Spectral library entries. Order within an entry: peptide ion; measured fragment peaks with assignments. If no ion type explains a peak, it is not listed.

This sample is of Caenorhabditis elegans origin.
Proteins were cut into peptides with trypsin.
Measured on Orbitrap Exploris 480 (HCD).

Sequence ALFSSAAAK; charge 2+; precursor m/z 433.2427
120.0801 | 830 (imm F); 129.1013 | 202 (y1-H2O); 130.0854 | 98 (y1-NH3);
147.1122 | 137 (y1); 157.1326 | 999 (a2); 185.1274 | 298 (b2);
200.1374 | 20 (y2-H2O); 201.1224 | 94 (y2-NH3); 207.1122 | 64 (FS-CO internal);
218.1484 | 77 (y2); 230.1118 | 33 (SAA internal); 233.1642 | 44 (LF-CO internal);
235.1064 | 43 (FS internal); 246.1079 | 39 (SSA internal); 261.1603 | 25 (LF internal);
289.1850 | 87 (y3); 317.1435 | 45 (SSAA internal); 341.1795 | 52 (y7 2+);
360.2213 | 45 (y4); 393.1776 | 19 (FSSA internal); 447.2546 | 129 (y5);
516.2783 | 21 (y6-H2O); 534.2858 | 382 (y6); 663.3467 | 64 (y7-H2O);
681.3529 | 783 (y7)
Confidence: 99%

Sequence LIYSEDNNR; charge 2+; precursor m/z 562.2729
136.0749 | 416 (imm Y); 175.1179 | 119 (y1); 199.1794 | 999 (a2);
227.1738 | 293 (b2); 403.2015 | 119 (y3); 518.2287 | 76 (y4);
553.2637 | 63 (precursor-H2O 2+); 647.2726 | 95 (y5); 734.2995 | 320 (y6);
897.3691 | 812 (y7)
Confidence: 99%